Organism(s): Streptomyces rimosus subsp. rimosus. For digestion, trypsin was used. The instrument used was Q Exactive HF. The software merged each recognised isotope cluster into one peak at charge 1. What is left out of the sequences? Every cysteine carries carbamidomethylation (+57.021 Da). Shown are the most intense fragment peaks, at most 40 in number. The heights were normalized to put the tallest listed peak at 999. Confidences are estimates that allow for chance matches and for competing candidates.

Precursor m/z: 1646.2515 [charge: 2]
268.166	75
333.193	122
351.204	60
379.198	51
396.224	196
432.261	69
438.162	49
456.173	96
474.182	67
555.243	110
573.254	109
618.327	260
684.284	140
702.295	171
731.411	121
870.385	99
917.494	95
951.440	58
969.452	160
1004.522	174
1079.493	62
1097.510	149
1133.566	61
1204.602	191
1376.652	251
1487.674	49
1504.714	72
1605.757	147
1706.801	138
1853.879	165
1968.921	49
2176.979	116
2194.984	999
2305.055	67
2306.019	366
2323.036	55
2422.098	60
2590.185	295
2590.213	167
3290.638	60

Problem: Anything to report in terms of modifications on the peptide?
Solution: The answer is no.

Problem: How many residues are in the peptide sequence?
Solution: Its length is 30 residues.

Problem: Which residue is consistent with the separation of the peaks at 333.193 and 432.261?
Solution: The step is 99.068; valine (V) has residue mass 99.068 and matches it.

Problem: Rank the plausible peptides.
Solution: ADGTEVEPAVQPEDFTTQGDAESWIGEVWK
Chance of being right: 99%

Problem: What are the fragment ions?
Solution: {"y19": 2194.984, "y20-NH3": 2306.019, "y5": 618.327, "y12": 1376.652, "int PAVQ": 396.224, "y10": 1204.602, "y8": 1004.522, "b7": 702.295, "y23": 2590.213, "y16": 1853.879, "b10": 969.452, "b11": 1097.510, "y14": 1605.757, "b7-H2O": 684.284, "y15": 1706.801, "y2": 333.193, "y6": 731.411, "y19-H2O": 2176.979, "b6-H2O": 555.243, "b6": 573.254, "b9": 870.385, "b5-H2O": 456.173, "y7": 917.494, "int PAV": 268.166, "y13": 1504.714, "y3": 432.261, "b5": 474.182, "y20-H2O": 2305.055, "b11-H2O": 1079.493, "y9": 1133.566, "y21": 2422.098, "b10-H2O": 951.440, "y20": 2323.036, "y17": 1968.921, "y13-NH3": 1487.674}

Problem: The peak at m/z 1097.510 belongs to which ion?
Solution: m/z 1097.510 is assigned as b11, that is, the first 11 residues (ADGTEVEPAVQ), charge 1+.

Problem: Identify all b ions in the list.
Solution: b5, b6, b7, b9, b10 and b11.